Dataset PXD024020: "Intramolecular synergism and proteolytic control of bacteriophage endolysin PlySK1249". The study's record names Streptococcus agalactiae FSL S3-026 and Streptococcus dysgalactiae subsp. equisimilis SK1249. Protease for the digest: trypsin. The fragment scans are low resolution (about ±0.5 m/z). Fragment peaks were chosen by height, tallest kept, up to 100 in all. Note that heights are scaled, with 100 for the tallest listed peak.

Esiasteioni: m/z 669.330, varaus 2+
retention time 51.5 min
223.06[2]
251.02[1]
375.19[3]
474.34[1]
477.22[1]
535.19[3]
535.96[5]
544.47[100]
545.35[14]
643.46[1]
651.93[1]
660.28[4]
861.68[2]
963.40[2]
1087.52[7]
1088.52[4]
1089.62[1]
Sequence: SYPDNTWVTVR, probability 0.90
Mods: none | Formula: C60H88N16O19 | Monoisotopic mass: 1336.6412 Da | Share of listed intensity explained: 80% | Bond coverage: 3 of 10 | Residues the ladder does not order: S1-Y2, P3-W7, T9-R11
Fragment assignments: 544.47 -> y9^2+; 1087.52 -> y9; 1088.52 -> y9 13C; 535.19 -> y9-H2O^2+; 375.19 -> y3; 223.06 -> a2; 963.40 -> b8; 474.34 -> y4